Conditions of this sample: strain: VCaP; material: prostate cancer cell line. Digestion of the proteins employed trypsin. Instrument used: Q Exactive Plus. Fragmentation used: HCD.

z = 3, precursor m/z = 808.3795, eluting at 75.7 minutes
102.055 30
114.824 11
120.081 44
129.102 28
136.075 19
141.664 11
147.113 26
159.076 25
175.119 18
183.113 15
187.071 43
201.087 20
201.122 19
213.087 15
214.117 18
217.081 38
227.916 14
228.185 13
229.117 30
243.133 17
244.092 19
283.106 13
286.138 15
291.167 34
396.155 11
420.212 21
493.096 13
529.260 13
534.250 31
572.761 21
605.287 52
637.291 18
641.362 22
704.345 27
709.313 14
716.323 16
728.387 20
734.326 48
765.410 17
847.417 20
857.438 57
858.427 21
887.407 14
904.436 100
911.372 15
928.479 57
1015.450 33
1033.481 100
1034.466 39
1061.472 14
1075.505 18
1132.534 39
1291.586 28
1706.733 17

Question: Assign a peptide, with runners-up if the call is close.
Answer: LREELSEAM[Oxidation]SEVEGLEANEGSK
Confidence: 0.99

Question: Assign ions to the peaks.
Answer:
102.055 Imm-E
129.102 y1-18
147.113 y1
159.076 internal EG-28
183.113 internal LS-18
187.071 internal EG
201.087 internal EA
201.122 internal LS
217.081 internal SE
229.117 internal EV
243.133 internal EL
244.092 internal NE
286.138 internal VEG
291.167 y3
420.212 y4
529.260 b9-18(2+)
534.250 y5
572.761 b10-18(2+)
605.287 y6
637.291 b11-18(2+)
641.362 b5
716.323 y7-18
728.387 b6
734.326 y7
847.417 y8
857.438 b7
887.407 y9-17
904.436 y9
928.479 b8
1015.450 y10-18
1033.481 y10
1075.505 b9
1132.534 y11
1291.586 b11

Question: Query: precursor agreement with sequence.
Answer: We calculate m/z 808.3796, so the error is -0.1 ppm.